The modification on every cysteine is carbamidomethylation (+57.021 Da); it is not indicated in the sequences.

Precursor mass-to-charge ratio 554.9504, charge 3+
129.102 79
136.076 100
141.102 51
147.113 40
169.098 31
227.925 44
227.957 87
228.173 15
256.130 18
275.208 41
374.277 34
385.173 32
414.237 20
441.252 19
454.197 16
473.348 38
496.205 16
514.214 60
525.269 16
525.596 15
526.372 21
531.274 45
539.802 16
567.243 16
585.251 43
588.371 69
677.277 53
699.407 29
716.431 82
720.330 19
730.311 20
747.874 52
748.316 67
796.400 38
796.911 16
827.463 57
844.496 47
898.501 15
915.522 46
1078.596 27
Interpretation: APGTEEYAQQDVVKK (firm, 99%)
Modified residues: none
Calculated monoisotopic mass: 1661.8261 Da
Precursor mass error: +2.0 ppm
Explained intensity: 83%
Cleavages seen: 11 of 14
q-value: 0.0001
Measured neutral mass: 1661.829 Da
Marked peaks:
129.102 79 y1-H2O
136.076 100 Y immonium
141.102 51 a2
147.113 40 y1
169.098 31 b2
227.925 44 ?
227.957 87 ?
228.173 15 internal VK
256.130 18 internal PGT
275.208 41 y2
374.277 34 y3
385.173 32 internal PGTE
414.237 20 y7-NH3^2+
441.252 19 ?
454.197 16 ?
473.348 38 y4
496.205 16 ?
514.214 60 internal PGTEE
525.269 16 ?
525.596 15 ?
526.372 21 ?
531.274 45 y14^3+
539.802 16 y9^2+
567.243 16 b6-H2O
585.251 43 b6
588.371 69 y5
677.277 53 internal PGTEEY
699.407 29 y6-NH3
716.431 82 y6
720.330 19 ?
730.311 20 b7-H2O
747.874 52 y13^2+
748.316 67 b7
796.400 38 y14^2+
796.911 16 ?
827.463 57 y7-NH3
844.496 47 y7
898.501 15 y8-NH3
915.522 46 y8
1078.596 27 y9

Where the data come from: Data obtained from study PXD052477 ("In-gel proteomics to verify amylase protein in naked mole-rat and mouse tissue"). Species listed for the study: Mus musculus and Heterocephalus glaber. Recorded for this sample: extract: in-gel tryptic digest. The sample was digested using trypsin. Instrument = Orbitrap Exploris 480; fragmentation = HCD.